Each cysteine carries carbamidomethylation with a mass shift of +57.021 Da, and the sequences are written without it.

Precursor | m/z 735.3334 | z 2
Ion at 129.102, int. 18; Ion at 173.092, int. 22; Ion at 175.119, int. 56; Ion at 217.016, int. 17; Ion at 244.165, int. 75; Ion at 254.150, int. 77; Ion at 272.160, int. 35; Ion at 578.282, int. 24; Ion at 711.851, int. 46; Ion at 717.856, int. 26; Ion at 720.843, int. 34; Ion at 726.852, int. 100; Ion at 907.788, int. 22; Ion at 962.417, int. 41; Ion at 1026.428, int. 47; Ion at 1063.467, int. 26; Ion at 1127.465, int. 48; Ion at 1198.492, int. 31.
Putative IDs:
1) GTIATGDSFM(ox)NDPK 90%
Mods: oxidation on M10
Molecular formula: C61H96N16O24S
Matched intensity: 50%
Bond coverage: 3 of 13
Protein match: 5'-methylthioadenosine/S-adenosylhomocysteine nucleosidase (mtnN, A0ABM5LZJ8)
Residues: 144-157
Measured neutral mass: 1468.652 Da
Interpreted peaks: 244.165 [y2]; 1127.465 [y10]; 1198.492 [y11]; 272.160 [b3]; 129.102 [y1-H2O]; 962.417 [y9-CH4SO]; 1063.467 [y10-CH4SO]; 254.150 [b3-H2O]; 173.092 [int AT]

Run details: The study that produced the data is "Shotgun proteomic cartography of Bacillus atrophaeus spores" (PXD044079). Taxonomy: Bacillus atrophaeus ATCC 9372. Sample conditions: strain: ATCC 9372; material: spores; extract: SDS-PAGE single band, trypsin digest. Protease: trypsin. Recorded on Q Exactive HF.